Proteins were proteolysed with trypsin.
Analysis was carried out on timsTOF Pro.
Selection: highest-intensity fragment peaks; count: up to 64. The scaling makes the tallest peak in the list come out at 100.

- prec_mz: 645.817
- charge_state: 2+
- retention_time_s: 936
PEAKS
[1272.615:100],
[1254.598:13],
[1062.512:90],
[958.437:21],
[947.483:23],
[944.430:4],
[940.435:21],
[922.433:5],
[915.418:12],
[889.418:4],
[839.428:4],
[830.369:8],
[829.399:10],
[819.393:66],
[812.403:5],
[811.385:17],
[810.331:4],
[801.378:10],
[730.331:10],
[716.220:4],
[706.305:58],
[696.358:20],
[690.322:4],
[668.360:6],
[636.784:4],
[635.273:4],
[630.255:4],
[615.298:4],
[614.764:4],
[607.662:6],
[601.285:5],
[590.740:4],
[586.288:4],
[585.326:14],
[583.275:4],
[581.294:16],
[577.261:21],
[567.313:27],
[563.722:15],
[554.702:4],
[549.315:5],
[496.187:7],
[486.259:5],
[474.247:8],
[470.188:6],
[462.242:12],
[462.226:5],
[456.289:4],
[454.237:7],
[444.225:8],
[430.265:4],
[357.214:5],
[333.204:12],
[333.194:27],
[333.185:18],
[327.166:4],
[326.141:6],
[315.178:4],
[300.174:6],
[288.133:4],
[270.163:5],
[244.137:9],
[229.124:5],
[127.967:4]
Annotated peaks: 333.194: y(2) +WK | 577.261: y(4) +DE | 706.305: y(5) +E | 819.393: y(6) +I | 947.483: y(7) +K | 474.247: y(7)++ | 1062.512: y(8) +D | 581.294: y(9)++ +V | 585.326: b(5) | 829.399: b(7) +ED | 958.437: b(8) +E | 444.225: y(3)-H2O | 801.378: y(6)-H2O | 567.313: b(5)-H2O | 696.358: b(6)-H2O | 811.385: b(7)-H2O | 940.435: b(8)-H2O | 357.214: DKI internal | 486.259: DKIE internal
Hits:
  EVDKIEDEWK [99%]
Modifications: none; Theoretical neutral mass: 1289.6139 Da; Intensity explained: 55%; Backbone bonds with an ion: 8 of 9; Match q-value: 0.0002; Precursor neutral mass: 1289.619 Da; Stretches of unproven order: W9-K10